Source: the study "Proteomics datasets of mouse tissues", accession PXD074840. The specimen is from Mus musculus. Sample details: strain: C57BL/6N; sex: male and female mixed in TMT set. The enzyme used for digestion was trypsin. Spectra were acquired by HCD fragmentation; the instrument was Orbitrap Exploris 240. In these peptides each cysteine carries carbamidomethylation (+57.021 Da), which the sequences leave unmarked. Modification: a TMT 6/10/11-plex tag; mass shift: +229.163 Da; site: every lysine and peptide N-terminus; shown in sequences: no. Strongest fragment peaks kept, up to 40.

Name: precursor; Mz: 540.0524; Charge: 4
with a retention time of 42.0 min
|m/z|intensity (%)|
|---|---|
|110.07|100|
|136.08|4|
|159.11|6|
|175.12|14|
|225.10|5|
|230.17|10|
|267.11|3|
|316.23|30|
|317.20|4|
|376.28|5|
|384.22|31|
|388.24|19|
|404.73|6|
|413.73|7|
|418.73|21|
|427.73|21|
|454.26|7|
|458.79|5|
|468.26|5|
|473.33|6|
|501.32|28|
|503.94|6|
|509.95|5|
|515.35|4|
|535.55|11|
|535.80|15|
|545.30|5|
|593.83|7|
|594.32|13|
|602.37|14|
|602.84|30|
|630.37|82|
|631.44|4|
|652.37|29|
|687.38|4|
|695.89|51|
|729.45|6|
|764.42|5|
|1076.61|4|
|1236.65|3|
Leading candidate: SALEHSVQCAVDVKR
Reliability: 99%
Elemental formula: C86[13C]8H159N25[15N]2O28S
Precursor mass error: +1.3 ppm
Explained intensity: 92%
Bond coverage: 11 of 14
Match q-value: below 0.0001
Protein: Catalase (Cat, P24270)
Protein's organism: Mus musculus
Precursor neutral mass: 2156.180 Da
Residues whose order the peaks leave open: A10-D12, V13-K14
Peak assignments: 110.07 is immonium H | 175.12 is y1 | 225.10 is internal-HS | 230.17 is tag ion | 267.11 is internal-EH | 316.23 is y3 2+ | 317.20 is b1 | 384.22 is b5 2+ | 388.24 is b2 | 418.73 is b6-H2O 2+ | 427.73 is b6 2+ | 458.79 is y6 2+ | 468.26 is b7-H2O 2+ | 473.33 is a3 | 501.32 is b3 | 509.95 is y11 3+ | 515.35 is y2-NH3 | 535.55 is p-H2O 4+ | 535.80 is p-NH3 4+ | 593.83 is y8-H2O 2+ | 594.32 is y8-NH3 2+ | 602.37 is a4 | 602.84 is y8 2+ | 630.37 is b4 | 631.44 is y3 | 652.37 is y9 2+ | 687.38 is y10-NH3 2+ | 695.89 is y10 2+ | 729.45 is y4-NH3 | 764.42 is y11 2+ | 1076.61 is y7